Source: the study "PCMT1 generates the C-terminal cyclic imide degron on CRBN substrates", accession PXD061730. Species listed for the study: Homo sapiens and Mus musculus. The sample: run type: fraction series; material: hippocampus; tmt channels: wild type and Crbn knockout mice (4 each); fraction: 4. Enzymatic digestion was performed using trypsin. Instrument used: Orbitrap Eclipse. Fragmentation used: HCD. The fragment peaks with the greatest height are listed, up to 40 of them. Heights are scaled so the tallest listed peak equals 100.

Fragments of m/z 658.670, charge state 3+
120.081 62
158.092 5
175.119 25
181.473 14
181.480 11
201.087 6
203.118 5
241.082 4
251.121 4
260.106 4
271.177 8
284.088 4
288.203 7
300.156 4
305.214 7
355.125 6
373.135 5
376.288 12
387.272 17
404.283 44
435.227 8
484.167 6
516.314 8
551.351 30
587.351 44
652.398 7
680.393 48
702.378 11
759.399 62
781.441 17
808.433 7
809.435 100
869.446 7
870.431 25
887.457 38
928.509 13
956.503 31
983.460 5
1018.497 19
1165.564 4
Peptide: [TMTpro]-VFEEFMQGDAEVLR
Probability correct: 99%
Elemental formula: C82[13C]7H137N19[15N]2O27S; Calculated monoisotopic mass: 1972.9889 Da; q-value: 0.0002; Protein: Inositol-trisphosphate 3-kinase A (Itpka, Q8R071); Organism: Mus musculus; Measured neutral mass: 1972.988 Da
Annotated peaks:
120.081 62 immonium F
158.092 5 y(1)-NH3
175.119 25 y(1)
181.473 14 unknown
181.480 11 unknown
201.087 6 int. AE
203.118 5 unknown
241.082 4 unknown
251.121 4 unknown
260.106 4 int. MQ
271.177 8 y(2)-NH3
284.088 4 unknown
288.203 7 y(2)
300.156 4 int. AEV
305.214 7 whole tag
355.125 6 unknown
373.135 5 int. GDAE
376.288 12 a(1)
387.272 17 y(3)
404.283 44 b(1)
435.227 8 y(8)-H2O++
484.167 6 unknown
516.314 8 y(4)
551.351 30 b(2)
587.351 44 y(5)
652.398 7 a(3)
680.393 48 b(3)
702.378 11 y(6)
759.399 62 y(7)
781.441 17 a(4)
808.433 7 unknown
809.435 100 b(4)
869.446 7 y(8)-H2O
870.431 25 y(8)-NH3
887.457 38 y(8)
928.509 13 a(5)
956.503 31 b(5)
983.460 5 unknown
1018.497 19 y(9)
1165.564 4 y(10)